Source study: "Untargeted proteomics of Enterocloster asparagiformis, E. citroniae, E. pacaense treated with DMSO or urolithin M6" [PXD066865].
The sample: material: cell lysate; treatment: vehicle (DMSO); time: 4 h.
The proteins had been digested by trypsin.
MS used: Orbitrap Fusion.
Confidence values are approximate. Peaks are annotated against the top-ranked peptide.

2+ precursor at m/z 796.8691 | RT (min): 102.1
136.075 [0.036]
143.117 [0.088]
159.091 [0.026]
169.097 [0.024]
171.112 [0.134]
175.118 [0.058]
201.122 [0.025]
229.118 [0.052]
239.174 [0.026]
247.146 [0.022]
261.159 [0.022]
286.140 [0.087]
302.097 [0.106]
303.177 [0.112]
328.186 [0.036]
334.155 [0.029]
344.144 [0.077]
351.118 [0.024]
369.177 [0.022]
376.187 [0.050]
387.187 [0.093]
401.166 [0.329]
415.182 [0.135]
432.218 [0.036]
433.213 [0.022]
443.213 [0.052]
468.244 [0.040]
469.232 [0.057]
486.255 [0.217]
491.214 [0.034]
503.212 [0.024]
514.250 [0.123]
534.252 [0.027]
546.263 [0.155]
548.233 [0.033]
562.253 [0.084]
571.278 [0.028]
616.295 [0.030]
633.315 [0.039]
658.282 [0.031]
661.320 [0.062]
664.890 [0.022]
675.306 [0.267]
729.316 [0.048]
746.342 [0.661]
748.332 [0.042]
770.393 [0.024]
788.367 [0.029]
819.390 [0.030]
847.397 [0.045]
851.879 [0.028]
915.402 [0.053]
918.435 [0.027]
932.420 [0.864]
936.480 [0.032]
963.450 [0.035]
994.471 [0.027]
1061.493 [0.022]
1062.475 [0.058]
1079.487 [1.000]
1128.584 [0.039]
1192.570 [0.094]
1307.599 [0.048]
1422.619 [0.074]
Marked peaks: 143.117: a2; 159.091: Imm-W; 171.112: b2; 175.118: y1; 201.122: internal-DI-CO; 229.118: internal-DI; 261.159: internal-IF; 286.140: b3; 302.097: internal-ADD; 303.177: y2; 334.155: internal-FW; 344.144: internal-DDI; 376.187: internal-DIF; 401.166: b4; 415.182: internal-ADDI; 432.218: y3; 486.255: a5; 491.214: internal-DDIF; 514.250: b5; 546.263: y4; 658.282: y5-NH3; 661.320: b6; 675.306: y5; 729.316: y6-NH3; 746.342: y6; 847.397: b7; 915.402: y7-NH3; 918.435: b8; 932.420: y7; 1079.487: y8; 1192.570: y9; 1307.599: y10; 1422.619: y11
Interpretation: VADDIFWAENEQR - 99%
Elemental formula: C70H101N19O24; Theoretical neutral mass: 1591.7267 Da; Precursor mass error: -1.9 ppm; Bond coverage: 11 of 12; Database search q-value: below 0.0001; Protein match: Sulfite reductase, subunit C (asrC, C0D1V7); Residues: 315-327; Protein's organism: [Clostridium] asparagiforme; Observed mass: 1591.724 Da; Order not fixed by the main ion series: V1-A2